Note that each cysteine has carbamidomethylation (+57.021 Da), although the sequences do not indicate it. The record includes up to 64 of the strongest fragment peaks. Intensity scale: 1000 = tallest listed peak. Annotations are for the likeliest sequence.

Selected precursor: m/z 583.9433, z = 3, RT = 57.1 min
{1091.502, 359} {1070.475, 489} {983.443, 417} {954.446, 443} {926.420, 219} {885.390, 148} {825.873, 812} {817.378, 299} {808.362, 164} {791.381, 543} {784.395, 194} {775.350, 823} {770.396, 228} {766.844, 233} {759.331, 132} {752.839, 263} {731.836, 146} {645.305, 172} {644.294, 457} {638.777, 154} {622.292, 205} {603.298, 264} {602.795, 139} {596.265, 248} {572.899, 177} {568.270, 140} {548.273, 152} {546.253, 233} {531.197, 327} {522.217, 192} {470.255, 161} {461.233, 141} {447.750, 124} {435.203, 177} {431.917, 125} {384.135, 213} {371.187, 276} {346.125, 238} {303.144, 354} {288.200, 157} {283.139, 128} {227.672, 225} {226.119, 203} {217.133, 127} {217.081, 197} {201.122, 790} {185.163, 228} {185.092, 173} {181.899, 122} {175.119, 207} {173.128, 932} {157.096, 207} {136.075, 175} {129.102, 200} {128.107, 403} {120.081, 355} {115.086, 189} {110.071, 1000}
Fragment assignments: 303.144: y2, 791.381: y6, 954.446: y7, 1091.502: y8, 546.253: y8^2, 602.795: y9^2, 731.836: y11^2, 775.350: y12^2, 825.873: y13^2, 201.122: b2, 603.298: b10^2, 766.844: y12-17^2, 173.128: a2, 217.081: internal-SE, 346.125: internal-SEE, 110.071: immonium H, 120.081: immonium F, 136.075: immonium Y
Best match: VTSEELHYFVQNHF
Estimated confidence: 0.99
Mods: none | Chemical formula: C81H112N20O24 | Mass error: -4.4 ppm | Source protein: Cytochrome b-c1 complex subunit 2, mitochondrial (UQCRC2, P22695) | Cleavage: one end was not made by the enzyme | Order taken from the database: F9-V10, Q11-N12, H13-F14

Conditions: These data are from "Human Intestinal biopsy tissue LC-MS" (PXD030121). Organism of origin: Homo sapiens. Digestion was done with trypsin. Acquisition: HCD on Orbitrap Exploris 480.